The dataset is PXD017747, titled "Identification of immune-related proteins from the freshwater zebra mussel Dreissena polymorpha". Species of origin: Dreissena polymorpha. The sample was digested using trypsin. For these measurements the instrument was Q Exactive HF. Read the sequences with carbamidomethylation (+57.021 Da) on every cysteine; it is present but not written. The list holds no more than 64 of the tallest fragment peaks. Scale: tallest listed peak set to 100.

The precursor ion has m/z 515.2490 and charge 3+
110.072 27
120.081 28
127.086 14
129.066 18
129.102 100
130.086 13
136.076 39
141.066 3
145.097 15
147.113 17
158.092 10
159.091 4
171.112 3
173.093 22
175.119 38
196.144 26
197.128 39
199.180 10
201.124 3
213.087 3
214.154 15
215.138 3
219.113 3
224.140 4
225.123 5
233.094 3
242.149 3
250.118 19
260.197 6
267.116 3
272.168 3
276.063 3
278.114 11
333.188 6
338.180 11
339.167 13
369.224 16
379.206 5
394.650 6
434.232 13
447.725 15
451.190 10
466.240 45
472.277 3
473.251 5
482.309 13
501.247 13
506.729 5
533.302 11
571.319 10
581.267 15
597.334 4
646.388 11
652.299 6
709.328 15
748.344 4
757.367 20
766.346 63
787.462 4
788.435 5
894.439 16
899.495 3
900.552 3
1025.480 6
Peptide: QINYMKGGADSGFR
ID confidence: very strong
Modifications: none; Chemical formula: C66H102N20O21S; Mass error: +0.2 ppm; Matched intensity: 46%; Cleavages seen: 10 of 13; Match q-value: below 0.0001; Protein: Actin-modulator (DPMN_004108, A0A9D4RVD9); Position in protein: 195-208
Fragment ions: {"120.081": "F immonium", "129.066": "GA internal", "136.076": "Y immonium", "158.092": "y1-NH3", "175.119": "y1", "214.154": "a2", "224.140": "b2-H2O", "225.123": "b2-NH3", "242.149": "b2", "250.118": "NY-CO internal", "278.114": "NY internal", "338.180": "b3-H2O", "339.167": "b3-NH3", "379.206": "y3", "447.725": "y9²⁺", "466.240": "y4", "501.247": "b4-H2O", "581.267": "y5", "652.299": "y6", "709.328": "y7", "766.346": "y8", "894.439": "y9", "1025.480": "y10"}
Probably mixed in: IAKEEGASIIVTGTR, charge 3, m/z 515.63; its peaks: y3 333.188, y4 434.232, y5 533.302, y6 646.388